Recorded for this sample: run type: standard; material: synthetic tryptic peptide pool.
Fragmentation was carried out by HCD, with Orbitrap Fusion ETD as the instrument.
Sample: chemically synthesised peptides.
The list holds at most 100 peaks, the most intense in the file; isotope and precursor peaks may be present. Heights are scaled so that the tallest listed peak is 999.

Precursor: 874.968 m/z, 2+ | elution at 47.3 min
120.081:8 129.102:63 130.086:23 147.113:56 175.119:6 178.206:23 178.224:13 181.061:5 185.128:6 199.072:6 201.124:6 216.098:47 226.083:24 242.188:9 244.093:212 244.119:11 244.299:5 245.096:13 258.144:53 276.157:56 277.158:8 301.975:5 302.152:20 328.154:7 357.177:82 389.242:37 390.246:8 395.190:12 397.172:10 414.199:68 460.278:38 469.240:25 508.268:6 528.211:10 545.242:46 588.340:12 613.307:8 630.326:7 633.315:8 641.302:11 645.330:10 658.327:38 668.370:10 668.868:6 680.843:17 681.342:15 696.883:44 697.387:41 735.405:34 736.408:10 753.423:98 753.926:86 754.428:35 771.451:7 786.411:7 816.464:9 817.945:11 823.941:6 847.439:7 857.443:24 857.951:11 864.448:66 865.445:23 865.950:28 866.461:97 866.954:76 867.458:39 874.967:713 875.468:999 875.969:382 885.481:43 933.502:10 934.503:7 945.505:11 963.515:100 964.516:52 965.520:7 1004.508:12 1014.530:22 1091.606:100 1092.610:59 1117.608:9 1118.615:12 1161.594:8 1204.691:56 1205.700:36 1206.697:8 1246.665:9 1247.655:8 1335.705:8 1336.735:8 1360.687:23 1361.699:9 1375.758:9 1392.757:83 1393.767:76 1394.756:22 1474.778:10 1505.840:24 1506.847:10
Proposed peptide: NEIGMLKVEFQALEK, confident, 99%
Molecular formula: C78H129N19O24S; Share of listed intensity explained: 94%; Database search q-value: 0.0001; Observed mass: 1747.921 Da
Fragment matches: 120.081 = immonium F, 129.102 = y_1-H2O, 130.086 = y_1-NH3, 147.113 = y_1, 185.128 = internal AL, 216.098 = a_2, 226.083 = b_2-H2O, 242.188 = internal LK, 244.093 = b_2, 245.096 = b_2 iso1, 258.144 = y_2-H2O, 276.157 = y_2, 277.158 = y_2 iso1, 302.152 = internal IGM, 357.177 = b_3, 389.242 = y_3, 390.246 = y_3 iso1, 397.172 = b_4-NH3, 414.199 = b_4, 460.278 = y_4, 528.211 = b_5-NH3, 545.242 = b_5, 588.340 = y_5, 630.326 = a_6, 641.302 = b_6-NH3, 645.330 = b_11^2, 658.327 = b_6, 668.370 = y_11^2, 668.868 = y_11^2 iso1, 680.843 = b_12^2, 681.342 = b_12^2 iso1, 696.883 = y_12^2, 697.387 = y_12^2 iso1, 735.405 = y_6, 736.408 = y_6 iso1, 753.423 = y_13^2, 753.926 = y_13^2 iso1, 754.428 = y_13^2 iso2, 786.411 = b_7, 817.945 = y_14^2, 864.448 = y_7, 865.445 = y_7 iso1, 865.950 = p-H2O^2, 866.461 = p-NH3^2, 866.954 = p-NH3^2 iso1, 867.458 = p-NH3^2 iso2, 874.967 = p^2, 875.468 = p^2 iso1, 875.969 = p^2 iso2, 885.481 = b_8, 945.505 = y_8-H2O, 963.515 = y_8, 964.516 = y_8 iso1, 965.520 = y_8 iso2, 1014.530 = b_9, 1091.606 = y_9, 1092.610 = y_9 iso1, 1161.594 = b_10, 1204.691 = y_10, 1205.700 = y_10 iso1, 1206.697 = y_10 iso2, 1360.687 = b_12, 1361.699 = b_12 iso1, 1392.757 = y_12, 1393.767 = y_12 iso1, 1394.756 = y_12 iso2, 1505.840 = y_13, 1506.847 = y_13 iso1